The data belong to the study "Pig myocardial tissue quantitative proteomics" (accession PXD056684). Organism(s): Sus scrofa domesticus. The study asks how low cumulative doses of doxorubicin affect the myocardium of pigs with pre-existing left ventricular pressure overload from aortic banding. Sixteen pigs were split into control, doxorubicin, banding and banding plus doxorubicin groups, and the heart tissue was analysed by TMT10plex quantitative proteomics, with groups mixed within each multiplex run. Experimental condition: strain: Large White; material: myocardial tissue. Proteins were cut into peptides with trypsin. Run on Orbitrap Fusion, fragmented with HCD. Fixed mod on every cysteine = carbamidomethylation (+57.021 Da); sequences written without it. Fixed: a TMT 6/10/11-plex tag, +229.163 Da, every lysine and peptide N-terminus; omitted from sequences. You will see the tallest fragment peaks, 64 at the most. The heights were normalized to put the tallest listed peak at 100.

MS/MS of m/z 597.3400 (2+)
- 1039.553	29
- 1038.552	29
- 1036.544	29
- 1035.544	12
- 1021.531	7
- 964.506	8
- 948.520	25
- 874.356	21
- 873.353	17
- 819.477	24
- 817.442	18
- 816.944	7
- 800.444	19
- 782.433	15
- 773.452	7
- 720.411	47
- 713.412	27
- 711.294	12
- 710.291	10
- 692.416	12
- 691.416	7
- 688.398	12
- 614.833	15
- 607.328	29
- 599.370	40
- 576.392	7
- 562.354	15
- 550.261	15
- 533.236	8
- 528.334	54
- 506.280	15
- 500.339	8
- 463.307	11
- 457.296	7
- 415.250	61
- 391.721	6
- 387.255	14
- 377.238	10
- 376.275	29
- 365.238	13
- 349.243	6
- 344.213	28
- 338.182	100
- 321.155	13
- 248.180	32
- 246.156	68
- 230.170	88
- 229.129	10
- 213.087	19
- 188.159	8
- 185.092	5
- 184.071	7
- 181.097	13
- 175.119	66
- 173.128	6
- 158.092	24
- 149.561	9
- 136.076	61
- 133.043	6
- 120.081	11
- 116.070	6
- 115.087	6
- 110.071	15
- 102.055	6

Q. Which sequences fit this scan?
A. FETLVEAR
Est. probability: 99%

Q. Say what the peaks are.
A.
  102.055 Imm-E
  120.081 Imm-F
  158.092 y_1-NH3
  175.119 y_1
  229.129 y_2-NH3
  230.170 whole tag
  246.156 y_2
  349.243 a_1
  377.238 b_1
  506.280 b_2
  607.328 b_3
  688.398 y_6
  692.416 a_4
  720.411 b_4
  817.442 y_7
  819.477 b_5
  948.520 b_6
Another precursor seems to contribute: NALANSLYCPDYR, 3+, precursor 595.96. Ions: y_2 338.182, b_2 415.250, b_3 528.334, y_4 550.261, b_4 599.370, y_5 710.291, b_5 713.412, b_6 800.444, y_6 873.353